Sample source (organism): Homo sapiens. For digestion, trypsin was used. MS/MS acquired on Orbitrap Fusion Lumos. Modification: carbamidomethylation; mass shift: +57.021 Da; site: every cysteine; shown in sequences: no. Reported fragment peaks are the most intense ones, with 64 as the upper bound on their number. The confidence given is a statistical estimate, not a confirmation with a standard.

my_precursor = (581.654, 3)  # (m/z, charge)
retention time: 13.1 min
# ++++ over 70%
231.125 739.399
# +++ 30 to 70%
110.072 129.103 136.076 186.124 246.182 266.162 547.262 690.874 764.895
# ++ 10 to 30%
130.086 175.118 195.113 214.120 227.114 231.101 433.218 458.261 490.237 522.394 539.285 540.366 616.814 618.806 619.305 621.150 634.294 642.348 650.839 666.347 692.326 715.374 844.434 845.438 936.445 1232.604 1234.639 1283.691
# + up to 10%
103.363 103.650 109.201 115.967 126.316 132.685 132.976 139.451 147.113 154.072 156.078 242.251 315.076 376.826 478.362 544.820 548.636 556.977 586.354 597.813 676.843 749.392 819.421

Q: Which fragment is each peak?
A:
m/z 110.072: imm. H
m/z 129.103: y_1-H2O
m/z 130.086: y_1-NH3
m/z 147.113: y_1
m/z 246.182: y_2
m/z 266.162: b_2
m/z 458.261: y_4
m/z 586.354: y_5
m/z 642.348: y_12^2
m/z 690.874: y_13^2
m/z 739.399: y_14^2
m/z 749.392: b_14^2
m/z 844.434: y_7
m/z 1283.691: y_12

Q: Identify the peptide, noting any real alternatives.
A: KHPPPAASLEEKPDVK - confident, 99%